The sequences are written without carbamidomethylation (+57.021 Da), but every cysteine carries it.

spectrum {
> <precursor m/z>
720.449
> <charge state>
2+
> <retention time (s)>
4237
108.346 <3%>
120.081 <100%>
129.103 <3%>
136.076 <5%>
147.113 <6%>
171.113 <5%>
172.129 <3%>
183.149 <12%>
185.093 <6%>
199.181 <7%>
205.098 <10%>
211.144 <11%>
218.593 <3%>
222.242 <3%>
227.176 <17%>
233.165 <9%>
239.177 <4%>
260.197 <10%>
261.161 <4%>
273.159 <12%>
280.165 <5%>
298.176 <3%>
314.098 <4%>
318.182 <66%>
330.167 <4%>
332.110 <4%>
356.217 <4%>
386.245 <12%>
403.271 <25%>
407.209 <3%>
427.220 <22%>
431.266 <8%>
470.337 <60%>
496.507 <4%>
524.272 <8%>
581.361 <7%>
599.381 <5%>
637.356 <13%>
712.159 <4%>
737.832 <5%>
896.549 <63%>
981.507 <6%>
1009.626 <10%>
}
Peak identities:
147.11 → y1 +K
260.20 → y2 +I
470.34 → y4 +PI
599.38 → y5 +E
896.55 → y8 +PSI
1009.63 → y9 +L
171.11 → b2 +LG
318.18 → b3 +F
431.27 → b4 +I
129.10 → y1-H2O
403.27 → a4
183.15 → LP-CO internal
185.09 → PS internal
199.18 → IL-CO internal
205.10 → GF internal
211.14 → LP internal
227.18 → IL internal
233.17 → FI-CO internal
261.16 → FI internal
280.17 → LPS-H2O internal
298.18 → LPS internal
330.17 → SIE internal
427.22 → PSIE internal
524.27 → PSIEP internal
637.36 → PSIEPI internal
120.08 → imm(F)
Rank 1: LGFILPSIEPIIK (very high, 99%)
Theoretical neutral mass: 1438.8799 Da | Backbone bonds with an ion: 8 of 12 | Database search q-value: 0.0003 | Protein match: Uncharacterized protein (TPE_0394, S5ZS52) | Residues: 501-513 | Neutral mass: 1438.883 Da | Residues whose order the peaks leave open: L1-G2, P6-I8, P10-I11

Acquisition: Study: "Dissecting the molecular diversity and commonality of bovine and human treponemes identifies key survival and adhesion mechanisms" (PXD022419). Conditions of this sample: organism: Treponema pedis; material: cell pellet. Proteolysis was carried out with trypsin. What were the spectra measured on? Q Exactive.